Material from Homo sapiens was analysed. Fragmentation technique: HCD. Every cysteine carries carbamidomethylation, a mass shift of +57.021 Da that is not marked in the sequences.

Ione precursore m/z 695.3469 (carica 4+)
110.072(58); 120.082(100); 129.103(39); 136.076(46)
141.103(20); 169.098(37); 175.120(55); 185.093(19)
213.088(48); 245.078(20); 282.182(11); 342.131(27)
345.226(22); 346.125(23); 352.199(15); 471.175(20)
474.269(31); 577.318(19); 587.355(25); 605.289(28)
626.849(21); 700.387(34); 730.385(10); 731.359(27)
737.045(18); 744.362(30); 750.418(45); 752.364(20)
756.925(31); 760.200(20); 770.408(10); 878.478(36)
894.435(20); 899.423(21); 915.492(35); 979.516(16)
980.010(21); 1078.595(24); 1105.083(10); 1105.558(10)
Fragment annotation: y1+ +R at 175.120 | y9++ at 577.318 | y10++ +V at 626.849 | y11++ +F at 700.387 | y12++ +L at 756.925 | y15++ +GME at 915.492 | y16++ +Q at 979.516 | y19+++ +GGH at 737.045 | y23+++ at 894.435 | b2+ +PD at 213.088 | b3+ +E at 342.131 | b4+ +E at 471.175 | a2+ at 185.093 | internal DE at 245.078 | immonium H at 110.072 | immonium F at 120.082 | y16++ M+1 at 980.010
Putative peptide: PDEEVGGHQGMELFVQRPEFHALR, high, 99%
Modified residues: none
Molecular formula: C122H184N36O37S
Monoisotopic mass: 2777.3344 Da
Precursor error: +8.7 ppm
Explained intensity: 50%
Precursor neutral mass: 2777.358 Da
Residues whose order the peaks leave open: G6-H8, G10-E12, Q16-L23